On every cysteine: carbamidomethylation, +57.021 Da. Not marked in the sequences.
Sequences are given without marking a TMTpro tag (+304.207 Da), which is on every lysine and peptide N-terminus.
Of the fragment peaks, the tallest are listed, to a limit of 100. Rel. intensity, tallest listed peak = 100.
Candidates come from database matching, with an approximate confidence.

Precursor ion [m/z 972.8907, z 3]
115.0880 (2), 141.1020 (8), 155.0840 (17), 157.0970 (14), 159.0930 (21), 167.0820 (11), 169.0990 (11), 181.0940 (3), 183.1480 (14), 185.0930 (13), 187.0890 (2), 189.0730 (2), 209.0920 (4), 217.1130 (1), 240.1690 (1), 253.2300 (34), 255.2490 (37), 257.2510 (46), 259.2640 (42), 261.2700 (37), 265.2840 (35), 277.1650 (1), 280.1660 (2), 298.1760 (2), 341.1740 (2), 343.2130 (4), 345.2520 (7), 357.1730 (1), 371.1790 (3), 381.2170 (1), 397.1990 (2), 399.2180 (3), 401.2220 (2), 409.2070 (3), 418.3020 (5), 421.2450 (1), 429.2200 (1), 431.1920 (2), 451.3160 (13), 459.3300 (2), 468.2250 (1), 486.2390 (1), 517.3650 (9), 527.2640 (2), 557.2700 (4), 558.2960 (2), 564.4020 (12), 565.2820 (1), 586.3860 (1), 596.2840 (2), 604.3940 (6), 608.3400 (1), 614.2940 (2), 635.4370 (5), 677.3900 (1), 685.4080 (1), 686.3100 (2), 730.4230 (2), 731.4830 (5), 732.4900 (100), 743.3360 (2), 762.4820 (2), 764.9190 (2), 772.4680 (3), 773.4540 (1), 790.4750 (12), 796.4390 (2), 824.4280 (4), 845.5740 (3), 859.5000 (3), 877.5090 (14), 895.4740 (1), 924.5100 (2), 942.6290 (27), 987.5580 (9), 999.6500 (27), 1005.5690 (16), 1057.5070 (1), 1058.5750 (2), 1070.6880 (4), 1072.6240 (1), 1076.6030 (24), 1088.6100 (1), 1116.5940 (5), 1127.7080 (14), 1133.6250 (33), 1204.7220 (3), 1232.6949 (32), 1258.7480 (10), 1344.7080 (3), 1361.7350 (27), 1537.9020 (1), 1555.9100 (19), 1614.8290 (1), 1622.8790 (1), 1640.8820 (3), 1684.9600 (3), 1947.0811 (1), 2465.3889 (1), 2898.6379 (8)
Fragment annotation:
y1+ +K 451.3160
y2+ +I 564.4020
y3+ +A 635.4370
y4+ +P 732.4900
y5+ +I 845.5740
y6+ +P 942.6290
y7+ +G 999.6500
y8+ +A 1070.6880
y9+ +G 1127.7080
y10+ +M 1258.7480
y13+ +PSI 1555.9100
y14+ +E 1684.9600
b1+ +I 418.3020
b2+ +V 517.3650
b3+ +S 604.3940
b4+ +W 790.4750
b5+ +S 877.5090
b6+ +Q 1005.5690
b7+ +A 1076.6030
b8+ +G 1133.6250
b9+ +V 1232.6949
b10+ +E 1361.7350
y13-H2O+ 1537.9020
b3-H2O+ 586.3860
b4-H2O+ 772.4680
b5-H2O+ 859.5000
b6-H2O+ 987.5580
b8-NH3+ 1116.5940
b10-NH3+ 1344.7080
b13-H2O+ 1640.8820
a4+ 762.4820
internal-GV 157.0970
internal-PS-H2O 167.0820
internal-PS 185.0930
internal-PSI-H2O 280.1660
internal-PSI 298.1760
internal-AGVE 357.1730
internal-PSIMG 486.2390
internal-PSIMGA 557.2700
imm. W 159.0930
Plausible peptides:
1. IVSWSQAGVEPSIMGAGPIPAIK - high
Elemental formula: C121[13C]14H220N28[15N]4O36S | Monoisotopic mass: 2915.6440 Da | Bond coverage: 20 of 22 | From protein: Acetyl-CoA acetyltransferase, cytosolic (LOC100760000, G3HGP4) | Organism: Cricetulus griseus | Measured neutral mass: 2915.650 Da | Residues the ladder does not order: P11-I13

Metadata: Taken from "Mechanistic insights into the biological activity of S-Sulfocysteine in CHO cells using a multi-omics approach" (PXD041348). organism=Cricetulus griseus. The sample: run type: fraction series; strain: CHO-K1 GS; material: cells; extract: tryptic peptides, high pH reversed-phase fraction; fraction: fraction 4. Proteolysis: trypsin. Instrument for these spectra: timsTOF Pro.